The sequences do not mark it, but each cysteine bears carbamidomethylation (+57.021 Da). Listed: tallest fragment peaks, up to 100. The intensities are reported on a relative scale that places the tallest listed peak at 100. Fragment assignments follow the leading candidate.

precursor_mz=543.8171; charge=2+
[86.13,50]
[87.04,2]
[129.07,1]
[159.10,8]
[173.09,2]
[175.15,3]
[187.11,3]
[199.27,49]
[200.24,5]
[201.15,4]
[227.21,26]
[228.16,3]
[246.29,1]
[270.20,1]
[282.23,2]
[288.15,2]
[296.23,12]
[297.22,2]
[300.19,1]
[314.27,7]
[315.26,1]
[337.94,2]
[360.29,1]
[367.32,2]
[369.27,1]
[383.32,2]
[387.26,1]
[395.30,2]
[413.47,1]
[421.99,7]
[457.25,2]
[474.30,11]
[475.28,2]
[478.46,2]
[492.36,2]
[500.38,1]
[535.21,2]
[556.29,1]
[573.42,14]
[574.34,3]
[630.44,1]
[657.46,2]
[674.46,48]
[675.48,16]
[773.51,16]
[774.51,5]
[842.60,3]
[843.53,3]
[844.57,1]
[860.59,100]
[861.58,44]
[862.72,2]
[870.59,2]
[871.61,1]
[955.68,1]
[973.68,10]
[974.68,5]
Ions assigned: {"175.15": "y1", "360.29": "y3", "474.30": "y4", "573.42": "y5", "674.46": "y6", "337.94": "y6^2", "773.51": "y7", "860.59": "y8", "973.68": "y9", "227.21": "b2", "314.27": "b3", "657.46": "y6-NH3", "842.60": "y8-H2O", "843.53": "y8-NH3", "478.46": "y9-H2O^2", "296.23": "b3-H2O", "199.27": "a2", "475.28": "y4+i", "574.34": "y5+i", "675.48": "y6+i", "774.51": "y7+i", "844.57": "y8-NH3+i", "861.58": "y8+i", "974.68": "y9+i"}
Interpretation: ILSVTVNNAR
Estimated confidence: 99%
Close rivals: none
Mods: none | Elemental formula: C46H83N15O15 | Bond coverage: 8 of 9 | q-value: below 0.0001 | Protein match: Uncharacterized protein (TGME49_283540, A0A125YJR9) | Taxon: Toxoplasma gondii

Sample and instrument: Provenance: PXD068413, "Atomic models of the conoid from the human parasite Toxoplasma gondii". The sample originates from Toxoplasma gondii. Digested with trypsin. Instrument | Orbitrap Eclipse. Fragments were measured at unit resolution, so match them within 0.5 m/z.